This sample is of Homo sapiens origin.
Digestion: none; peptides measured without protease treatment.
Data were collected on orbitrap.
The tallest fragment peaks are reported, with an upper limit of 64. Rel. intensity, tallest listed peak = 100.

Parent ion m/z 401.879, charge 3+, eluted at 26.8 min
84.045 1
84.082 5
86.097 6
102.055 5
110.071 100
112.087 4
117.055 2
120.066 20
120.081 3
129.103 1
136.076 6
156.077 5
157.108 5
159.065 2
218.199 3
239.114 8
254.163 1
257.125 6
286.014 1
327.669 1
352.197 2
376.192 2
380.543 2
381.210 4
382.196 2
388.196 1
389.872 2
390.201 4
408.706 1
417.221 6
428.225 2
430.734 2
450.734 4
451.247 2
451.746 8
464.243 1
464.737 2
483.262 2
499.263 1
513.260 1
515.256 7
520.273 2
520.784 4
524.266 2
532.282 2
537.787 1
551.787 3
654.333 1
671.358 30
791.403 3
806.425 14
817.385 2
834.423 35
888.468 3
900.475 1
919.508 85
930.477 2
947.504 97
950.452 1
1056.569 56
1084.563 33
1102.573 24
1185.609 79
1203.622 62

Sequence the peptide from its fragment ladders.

The precursor sits at m/z 401.879 with charge 3+, so the neutral mass is 1202.615 Da.

Take a proton (1.007) as the start and read the b series from the N-terminus:
b2 254.163: +253.156 = possibly P + R (order not shown)
b4 428.225: +174.062 = possibly A + C, or S + S (order not shown)
b5 515.256: +87.031 = S
b6 671.358: +156.102 = R
b7 834.423: +163.065 = Y
b8 947.504: +113.081 = L/I
b9 1084.563: +137.059 = H
The last b ion falls 101.05 short of MH+ minus water, which corresponds to T

These steps get as far as <253.156><174.062>SRYLHT, leaving the gaps open. Mass does not tell L from I, so L stands for either.

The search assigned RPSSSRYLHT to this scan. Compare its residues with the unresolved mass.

Gap 253.156 -> RP (253.154)
Gap 174.062 -> SS (174.064)
The whole peptide comes to 1202.616 Da, against 1202.615 measured.

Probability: 0.99
What each peak is: immonium L/I at 86.097 | y1-H2O at 102.055 | immonium H at 110.071 | immonium R-NH3 at 112.087 | y1 at 120.066 | immonium Y at 136.076 | y2-H2O at 239.114 | b2 at 254.163 | y2 at 257.125 | b6-NH3^2 at 327.669 | y3-H2O at 352.197 | b7-H2O^2 at 408.706 | b4 at 428.225 | b5 at 515.256 | y9^2 at 524.266 | b6-NH3 at 654.333 | b6 at 671.358 | a7 at 806.425 | b7 at 834.423 | a8 at 919.508 | b8-NH3 at 930.477 | b8 at 947.504 | a9 at 1056.569 | b9 at 1084.563 | prec at 1203.622